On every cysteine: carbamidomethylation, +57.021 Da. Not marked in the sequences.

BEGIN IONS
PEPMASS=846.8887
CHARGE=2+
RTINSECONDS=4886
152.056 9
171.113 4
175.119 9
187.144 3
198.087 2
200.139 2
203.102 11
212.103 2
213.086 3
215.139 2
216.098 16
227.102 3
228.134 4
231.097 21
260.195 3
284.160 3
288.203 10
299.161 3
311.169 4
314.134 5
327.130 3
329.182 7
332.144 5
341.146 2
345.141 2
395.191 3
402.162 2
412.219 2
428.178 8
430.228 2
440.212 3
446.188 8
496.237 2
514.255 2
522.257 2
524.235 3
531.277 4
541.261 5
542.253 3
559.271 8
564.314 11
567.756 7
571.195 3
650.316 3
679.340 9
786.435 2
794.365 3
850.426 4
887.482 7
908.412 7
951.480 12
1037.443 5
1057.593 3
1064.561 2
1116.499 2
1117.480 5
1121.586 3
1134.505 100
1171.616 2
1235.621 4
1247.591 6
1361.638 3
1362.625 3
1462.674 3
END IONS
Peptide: TETNLPENDDFELR (confidence 99%)
Chemical formula: C71H109N19O29
Monoisotopic mass: 1691.7639 Da
Species: Ruegeria pomeroyi
Neutral mass: 1691.763 Da
Residues the ladder does not order: T1-E2, F11-E12
Explained peaks: y1 = 175.119; internal TN-H2O = 198.087; a2 = 203.102; b2-H2O = 213.086; internal TN = 216.098; internal PE = 227.102; b2 = 231.097; y2 = 288.203; b3-H2O = 314.134; internal ETN-H2O = 327.130; b3 = 332.144; internal PEN = 341.146; internal ETN = 345.141; b4-H2O = 428.178; b4 = 446.188; a5 = 531.277; b5-H2O = 541.261; b5 = 559.271; y4 = 564.314; y9(2+) = 567.756; internal PENDD = 571.195; y5 = 679.340; y6 = 794.365; y7 = 908.412; y8 = 1037.443; y9-H2O = 1116.499; y9-NH3 = 1117.480; y9 = 1134.505; y10 = 1247.591; y11 = 1361.638; y12 = 1462.674
Probable co-eluting peptide: VAGTENGITSLQM(+15.99)DIK, charge 2, m/z 846.93; its peaks: b2 = 171.113; b3 = 228.134; y2 = 260.195; b4 = 329.182; y4 = 522.257; y5 = 650.316; y8 = 951.480; y9 = 1064.561; y10 = 1121.586; y11 = 1235.621

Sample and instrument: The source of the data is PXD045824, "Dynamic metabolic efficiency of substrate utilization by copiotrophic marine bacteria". Species listed for the study: Alteromonas macleodii and Ruegeria pomeroyi DSS-3. Sample details: strain: DSS-3; material: cells; medium: glucose + acetate. enzyme=trypsin. The instrument used was Orbitrap Fusion.